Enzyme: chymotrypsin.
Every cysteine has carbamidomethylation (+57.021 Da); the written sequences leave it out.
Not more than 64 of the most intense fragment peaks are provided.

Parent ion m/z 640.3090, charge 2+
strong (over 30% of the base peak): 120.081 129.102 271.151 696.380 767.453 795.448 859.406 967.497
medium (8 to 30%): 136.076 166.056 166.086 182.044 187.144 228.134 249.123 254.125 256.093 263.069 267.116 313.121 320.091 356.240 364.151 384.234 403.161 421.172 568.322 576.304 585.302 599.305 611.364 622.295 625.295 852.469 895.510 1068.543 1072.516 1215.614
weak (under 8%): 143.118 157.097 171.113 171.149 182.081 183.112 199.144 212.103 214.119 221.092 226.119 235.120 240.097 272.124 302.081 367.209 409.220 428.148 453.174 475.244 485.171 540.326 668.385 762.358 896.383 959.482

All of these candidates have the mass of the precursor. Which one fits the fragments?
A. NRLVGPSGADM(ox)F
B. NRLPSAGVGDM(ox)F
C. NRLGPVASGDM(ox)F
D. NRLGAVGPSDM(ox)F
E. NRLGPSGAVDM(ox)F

B, i.e. NRLPSAGVGDM(ox)F.

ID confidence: confident, 99%
Matched peaks:
| m/z | ion |
|---|---|
| 166.086 | y1+ |
| 313.121 | y2+ |
| 428.148 | y3+ |
| 485.171 | y4+ |
| 896.383 | y9+ |
| 271.151 | b2+ |
| 384.234 | b3+ |
| 568.322 | b5+ |
| 696.380 | b7+ |
| 795.448 | b8+ |
| 852.469 | b9+ |
| 967.497 | b10+ |
| 249.123 | y2-CH4SO+ |
| 364.151 | y3-CH4SO+ |
| 421.172 | y4-CH4SO+ |
| 254.125 | b2-NH3+ |
| 367.209 | b3-NH3+ |
| 475.244 | b10-H2O++ |
| 356.240 | a3+ |
| 540.326 | a5+ |
| 668.385 | a7+ |
| 767.453 | a8+ |
| 129.102 | int. GV-CO |
| 157.097 | int. GV |
| 214.119 | int. GVG |
| 228.134 | int. AGV |
| 263.069 | int. DM(ox) |
| 272.124 | int. VGD |
| 320.091 | int. GDM(ox) |
| 120.081 | immonium F |